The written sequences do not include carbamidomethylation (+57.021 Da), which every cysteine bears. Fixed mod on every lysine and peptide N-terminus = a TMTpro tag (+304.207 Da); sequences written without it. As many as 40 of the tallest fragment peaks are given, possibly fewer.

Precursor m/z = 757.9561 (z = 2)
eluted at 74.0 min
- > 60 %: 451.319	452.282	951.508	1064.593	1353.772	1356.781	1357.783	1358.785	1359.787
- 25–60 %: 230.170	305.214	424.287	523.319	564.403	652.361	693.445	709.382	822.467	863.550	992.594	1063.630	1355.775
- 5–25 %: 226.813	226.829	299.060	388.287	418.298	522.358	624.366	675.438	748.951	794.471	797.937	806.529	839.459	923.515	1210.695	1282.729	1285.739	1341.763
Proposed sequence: FAEGLEIK [99%]
Chemical formula: C58[13C]14H117N11[15N]4O19 | Calculated mass: 1513.9001 Da | Error: -1.6 ppm | Bond coverage: 7 of 7 | Source protein: Orotate phosphoribosyltransferase (pyrE, Q6MP84) | Residues: 107-114 | Organism: Bdellovibrio bacteriovorus | Order taken from the database: none
Explained peaks: cleaved tag (305.214), a1 (424.287), y1 (451.319), b1 (452.282), b2 (523.319), y2 (564.403), a3 (624.366), b3 (652.361), y3-H2O (675.438), y3 (693.445), b4 (709.382), p-H2O²⁺ (748.951), a5 (794.471), y4 (806.529), b5 (822.467), y5 (863.550), a6 (923.515), b6 (951.508), y6 (992.594), y7 (1063.630), b7 (1064.593)

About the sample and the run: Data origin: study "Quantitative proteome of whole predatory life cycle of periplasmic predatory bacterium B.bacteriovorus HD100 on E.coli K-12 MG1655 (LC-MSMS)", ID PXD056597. This one is from Bdellovibrio bacteriovorus HD100. Sample details: strain: HD100 and K-12 MG1655; material: cell pellet; genotype: wild type; medium: Ca/HEPES buffer. Enzyme: trypsin. Tandem mass spectra were obtained on Orbitrap Fusion Lumos.